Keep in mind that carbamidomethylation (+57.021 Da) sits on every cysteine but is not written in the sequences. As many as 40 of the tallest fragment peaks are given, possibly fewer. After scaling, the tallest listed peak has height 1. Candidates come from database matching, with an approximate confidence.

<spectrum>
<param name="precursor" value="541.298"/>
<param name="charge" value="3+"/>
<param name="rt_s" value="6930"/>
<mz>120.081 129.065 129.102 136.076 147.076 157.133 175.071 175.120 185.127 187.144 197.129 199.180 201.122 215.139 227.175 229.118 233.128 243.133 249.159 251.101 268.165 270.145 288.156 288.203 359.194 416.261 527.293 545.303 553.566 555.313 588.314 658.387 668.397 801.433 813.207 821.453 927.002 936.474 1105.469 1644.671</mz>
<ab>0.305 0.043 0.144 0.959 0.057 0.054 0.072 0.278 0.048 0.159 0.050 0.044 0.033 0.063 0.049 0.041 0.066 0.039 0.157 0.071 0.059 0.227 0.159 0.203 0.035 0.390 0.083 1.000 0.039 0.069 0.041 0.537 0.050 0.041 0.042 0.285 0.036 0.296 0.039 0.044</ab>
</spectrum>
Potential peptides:
- SSLLATLDYLEQLR - 0.99
Mods: none | Share of listed intensity explained: 83% | Backbone bonds with an ion: 9 of 13 | From protein: Flagella synthesis protein FlgN (flgN, P43533) | Position in protein: 47-60
Fragment assignments: [(136.076, "immonium Y"), (147.076, "a2"), (157.133, "internal LA-CO"), (175.071, "b2"), (175.120, "y1"), (185.127, "internal LA"), (187.144, "internal TL-CO"), (197.129, "internal TL-H2O"), (199.180, "internal LL-CO"), (201.122, "internal SL"), (215.139, "internal TL"), (227.175, "internal LL"), (229.118, "internal LD"), (243.133, "internal LE"), (270.145, "b3-H2O"), (288.156, "b3"), (288.203, "y2"), (416.261, "y3"), (527.293, "y4-H2O"), (545.303, "y4"), (555.313, "b6-H2O"), (658.387, "y5"), (668.397, "b7-H2O"), (801.433, "b8"), (821.453, "y6"), (936.474, "y7")]

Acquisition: The sample material stems from Escherichia coli. Benchmark for protein-based stable isotope probing (Protein-SIP) algorithms. Escherichia coli was grown to near-complete labeling on M9 glucose in which 1% or 10% of the glucose was single-carbon (13C2) or fully labeled (13C1-6) 13C glucose, in triplicate cultures. Labeled cells were then mixed with unlabeled cells at fixed ratios (50% to 99% unlabeled) to test quantification of partial labeling. The sample: strain: K-12; material: cell pellet; medium: M9 minimal medium with glucose. Digestion: trypsin. Fragmentation was carried out by HCD, with Q Exactive Plus as the instrument.